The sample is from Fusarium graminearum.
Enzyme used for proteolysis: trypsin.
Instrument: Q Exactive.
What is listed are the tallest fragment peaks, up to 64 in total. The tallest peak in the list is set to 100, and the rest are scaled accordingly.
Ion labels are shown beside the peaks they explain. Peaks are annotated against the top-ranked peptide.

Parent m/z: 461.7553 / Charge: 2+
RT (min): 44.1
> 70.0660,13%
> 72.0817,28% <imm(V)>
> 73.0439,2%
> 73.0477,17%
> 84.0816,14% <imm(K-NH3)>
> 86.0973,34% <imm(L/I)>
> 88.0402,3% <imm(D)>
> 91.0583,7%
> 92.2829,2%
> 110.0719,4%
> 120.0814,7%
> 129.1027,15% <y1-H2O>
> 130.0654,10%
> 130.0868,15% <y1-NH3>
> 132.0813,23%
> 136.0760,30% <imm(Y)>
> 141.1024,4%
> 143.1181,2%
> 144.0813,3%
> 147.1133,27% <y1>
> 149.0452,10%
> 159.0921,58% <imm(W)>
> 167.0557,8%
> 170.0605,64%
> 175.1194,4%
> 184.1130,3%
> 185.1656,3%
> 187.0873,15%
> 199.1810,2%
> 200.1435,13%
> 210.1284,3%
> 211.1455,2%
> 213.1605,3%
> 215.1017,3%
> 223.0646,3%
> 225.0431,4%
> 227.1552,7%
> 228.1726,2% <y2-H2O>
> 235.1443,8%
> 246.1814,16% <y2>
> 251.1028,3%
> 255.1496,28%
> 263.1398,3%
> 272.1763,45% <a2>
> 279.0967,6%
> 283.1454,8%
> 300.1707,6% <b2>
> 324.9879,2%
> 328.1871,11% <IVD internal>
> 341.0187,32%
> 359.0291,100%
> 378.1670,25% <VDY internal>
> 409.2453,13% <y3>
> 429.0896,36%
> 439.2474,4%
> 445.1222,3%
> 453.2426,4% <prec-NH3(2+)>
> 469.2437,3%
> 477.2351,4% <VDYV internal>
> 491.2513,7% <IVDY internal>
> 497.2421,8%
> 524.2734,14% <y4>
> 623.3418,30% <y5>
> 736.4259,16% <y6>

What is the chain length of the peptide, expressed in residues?
The peptide has 7 residues.

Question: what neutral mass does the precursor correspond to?
921.496 Da, from (m/z − 1.00728) × 2.

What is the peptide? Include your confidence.
WIVDYVK, probability 99%

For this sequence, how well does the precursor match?
That is an error of 0.0 ppm, since the calculated m/z is 461.7553.

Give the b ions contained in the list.
b2.

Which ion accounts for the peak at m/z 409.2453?
m/z 409.2453: y3, the last 3 residues (YVK), charge 1+.

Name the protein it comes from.
GIY endonuclease (A0A0A7H7S9, Gibberella zeae), residues 286 to 292; number of other genes with the same peptide: 1.